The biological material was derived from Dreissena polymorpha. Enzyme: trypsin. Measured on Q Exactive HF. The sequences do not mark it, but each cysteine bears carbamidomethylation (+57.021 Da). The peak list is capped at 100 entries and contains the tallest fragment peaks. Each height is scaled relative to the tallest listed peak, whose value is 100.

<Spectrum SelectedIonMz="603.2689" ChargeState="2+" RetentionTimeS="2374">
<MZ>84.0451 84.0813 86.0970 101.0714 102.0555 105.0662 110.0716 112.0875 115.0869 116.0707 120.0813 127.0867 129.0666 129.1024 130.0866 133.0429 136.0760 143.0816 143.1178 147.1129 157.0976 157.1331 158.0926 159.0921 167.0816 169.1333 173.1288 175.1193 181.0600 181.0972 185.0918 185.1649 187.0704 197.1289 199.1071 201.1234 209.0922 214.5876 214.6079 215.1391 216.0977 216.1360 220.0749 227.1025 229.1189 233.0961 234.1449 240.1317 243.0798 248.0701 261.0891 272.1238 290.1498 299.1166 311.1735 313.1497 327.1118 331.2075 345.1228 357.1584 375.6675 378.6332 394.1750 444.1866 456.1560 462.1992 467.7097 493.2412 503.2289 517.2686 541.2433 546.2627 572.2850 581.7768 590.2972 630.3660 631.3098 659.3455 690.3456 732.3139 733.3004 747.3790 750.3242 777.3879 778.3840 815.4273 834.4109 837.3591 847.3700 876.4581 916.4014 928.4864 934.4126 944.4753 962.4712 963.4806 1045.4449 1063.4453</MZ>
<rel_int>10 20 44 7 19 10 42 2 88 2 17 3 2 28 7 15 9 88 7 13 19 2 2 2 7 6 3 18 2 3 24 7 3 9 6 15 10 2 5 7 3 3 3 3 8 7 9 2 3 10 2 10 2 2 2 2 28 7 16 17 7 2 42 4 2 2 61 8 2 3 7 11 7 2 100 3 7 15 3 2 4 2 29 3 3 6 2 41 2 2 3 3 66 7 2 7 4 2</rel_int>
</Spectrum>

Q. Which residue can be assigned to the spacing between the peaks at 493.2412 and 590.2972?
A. The residue mass of proline (P) is 97.0528, which matches the gap of 97.0560.

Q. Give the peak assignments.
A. 147.1129 y1 +K, 234.1449 y2 +S, 394.1750 y3 +C, 493.2412 y4 +V, 590.2972 y5 +P, 750.3242 y6 +C, 375.6675 y6^2+, 837.3591 y7 +S, 934.4126 y8 +P, 467.7097 y8^2+, 1063.4453 y9 +E, 143.0816 b2 +AA, 272.1238 b3 +E, 129.1024 y1-H2O, 130.0866 y1-NH3, 216.1360 y2-H2O, 572.2850 y5-H2O, 732.3139 y6-H2O, 733.3004 y6-NH3, 916.4014 y8-H2O, 1045.4449 y9-H2O, 115.0869 a2, 157.0976 int. PS-CO, 167.0816 int. PS-H2O, 169.1333 int. PV-CO, 185.0918 int. PS, 197.1289 int. PV, 199.1071 int. EP-CO, 209.0922 int. EP-H2O, 220.0749 int. SC-CO, 227.1025 int. EP, 248.0701 int. SC, 327.1118 int. PSC-H2O, 345.1228 int. PSC, 357.1584 int. CPV, 541.2433 int. PSCPV, 84.0451 imm(E-H2O), 84.0813 imm(K-NH3), 102.0555 imm(E), 133.0429 imm(C(cam))

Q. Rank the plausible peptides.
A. AAEPSCPVCSK - secure, 99%

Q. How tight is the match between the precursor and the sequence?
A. Since the calculated m/z is 603.2681, the error works out to +1.3 ppm.

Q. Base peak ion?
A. mz=590.2972; ion=y5; description=the last 5 residues (PVCSK), charge 1+